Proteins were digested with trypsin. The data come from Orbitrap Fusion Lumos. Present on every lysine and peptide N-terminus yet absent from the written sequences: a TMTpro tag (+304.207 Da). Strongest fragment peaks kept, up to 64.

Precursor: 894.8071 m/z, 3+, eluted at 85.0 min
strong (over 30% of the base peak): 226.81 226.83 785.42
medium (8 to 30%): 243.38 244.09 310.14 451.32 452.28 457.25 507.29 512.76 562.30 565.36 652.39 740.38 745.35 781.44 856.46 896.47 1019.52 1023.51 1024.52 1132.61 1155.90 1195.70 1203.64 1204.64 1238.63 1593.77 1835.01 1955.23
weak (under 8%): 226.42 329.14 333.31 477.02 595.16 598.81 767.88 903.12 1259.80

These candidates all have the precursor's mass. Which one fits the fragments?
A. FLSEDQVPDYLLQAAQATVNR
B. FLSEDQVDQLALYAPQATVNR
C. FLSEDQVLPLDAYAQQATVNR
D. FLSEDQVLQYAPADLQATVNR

FLSEDQVDQLALYAPQATVNR, choice B.

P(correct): 99%
What each peak is: y(7) = 785.42, y(8) = 856.46, y(9) = 1019.52, y(10) = 1132.61, y(11) = 1203.64, b(1) = 452.28, b(2) = 565.36, b(3) = 652.39, b(4) = 781.44, b(5) = 896.47, b(6) = 1024.52, b(8) = 1238.63, y(11) iso1 = 1204.64